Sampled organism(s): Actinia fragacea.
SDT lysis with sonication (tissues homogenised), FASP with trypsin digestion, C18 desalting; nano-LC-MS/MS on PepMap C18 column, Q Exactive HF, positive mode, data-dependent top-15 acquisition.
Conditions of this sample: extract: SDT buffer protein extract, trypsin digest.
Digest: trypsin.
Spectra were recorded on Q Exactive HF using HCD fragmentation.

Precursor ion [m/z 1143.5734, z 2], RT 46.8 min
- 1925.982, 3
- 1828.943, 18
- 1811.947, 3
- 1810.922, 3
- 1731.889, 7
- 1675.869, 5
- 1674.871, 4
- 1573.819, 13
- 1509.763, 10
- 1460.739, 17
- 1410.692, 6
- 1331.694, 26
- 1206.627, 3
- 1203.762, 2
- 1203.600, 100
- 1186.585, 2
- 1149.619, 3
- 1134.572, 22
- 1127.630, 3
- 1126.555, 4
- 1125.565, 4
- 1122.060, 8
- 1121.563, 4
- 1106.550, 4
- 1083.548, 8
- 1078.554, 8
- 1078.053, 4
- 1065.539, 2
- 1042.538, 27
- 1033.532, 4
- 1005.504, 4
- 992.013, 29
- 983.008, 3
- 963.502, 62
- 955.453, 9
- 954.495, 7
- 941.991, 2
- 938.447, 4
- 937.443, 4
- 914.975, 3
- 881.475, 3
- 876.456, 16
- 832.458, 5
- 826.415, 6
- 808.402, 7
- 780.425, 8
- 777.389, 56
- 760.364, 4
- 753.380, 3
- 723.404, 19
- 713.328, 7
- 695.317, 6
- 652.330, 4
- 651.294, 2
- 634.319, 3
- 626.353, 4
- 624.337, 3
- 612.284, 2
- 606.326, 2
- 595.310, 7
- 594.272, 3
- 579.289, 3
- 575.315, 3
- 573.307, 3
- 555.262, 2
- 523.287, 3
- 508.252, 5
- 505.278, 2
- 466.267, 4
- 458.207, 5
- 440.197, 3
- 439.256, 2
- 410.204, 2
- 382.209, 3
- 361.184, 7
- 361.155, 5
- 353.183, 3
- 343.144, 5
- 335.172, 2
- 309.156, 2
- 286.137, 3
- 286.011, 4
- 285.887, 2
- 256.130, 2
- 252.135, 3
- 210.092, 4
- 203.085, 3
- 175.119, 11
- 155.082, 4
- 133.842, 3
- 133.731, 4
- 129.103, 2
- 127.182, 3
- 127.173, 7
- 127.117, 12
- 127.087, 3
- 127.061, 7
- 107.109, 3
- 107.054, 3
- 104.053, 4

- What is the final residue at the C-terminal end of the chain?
  Arginine (R)

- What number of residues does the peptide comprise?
  The peptide has 22 residues.

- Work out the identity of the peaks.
  y1 175.119 | y3 361.184 | y4 508.252 | y5 579.289 | y7 777.389 | y8 876.456 | y9 1005.504 | y10 1106.550 | y11 1203.600 | y12 1331.694 | y13 1460.739 | y14 1573.819 | y15 1674.871 | y16 1731.889 | y17 1828.943 | y17^2 914.975 | y20^2 1042.538 | y21^2 1078.053 | b2 203.085 | b4 361.155 | b5 458.207 | b6 555.262 | b7 612.284 | b8 713.328 | b9 826.415 | b10 955.453 | b11 1083.548 | b14 1410.692 | b15 1509.763 | b19 1925.982 | y7-NH3 760.364 | y11-NH3 1186.585 | y17-H2O 1810.922 | y20-H2O^2 1033.532 | b4-H2O 343.144 | b5-H2O 440.197 | b7-H2O 594.272 | b8-H2O 695.317 | b9-H2O 808.402 | b10-H2O 937.443 | b11-H2O 1065.539 | precursor-H2O^2 1134.572 | internal GP-CO 127.087 | internal GP 155.082 | internal GPP 252.135 | internal TGP 256.130 | internal GPPG 309.156 | internal TGPP 353.183 | internal PPGTL 466.267 | internal PPGTLE 595.310 | internal PGTLEK 626.353 | imm. M 104.053 | b10-H2O+i 938.447 | y21^2+i 1078.554 | y15+i 1675.869

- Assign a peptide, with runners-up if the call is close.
  MATGPPGTLEKPTEVPTAFGER - 0.99

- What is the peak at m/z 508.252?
  You are looking at y4 at m/z 508.252, which corresponds to the last 4 residues (FGER), charge 1+.

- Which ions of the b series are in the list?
  b2, b4, b5, b6, b7, b8, b9, b10, b11, b14, b15 and b19.

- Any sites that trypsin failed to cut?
  No site was missed.

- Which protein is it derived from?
  Cytochrome c oxidase subunit 5B, mitochondrial-like (LOC116293576, A0A6P8HW62, Actinia tenebrosa), residues 74 to 95.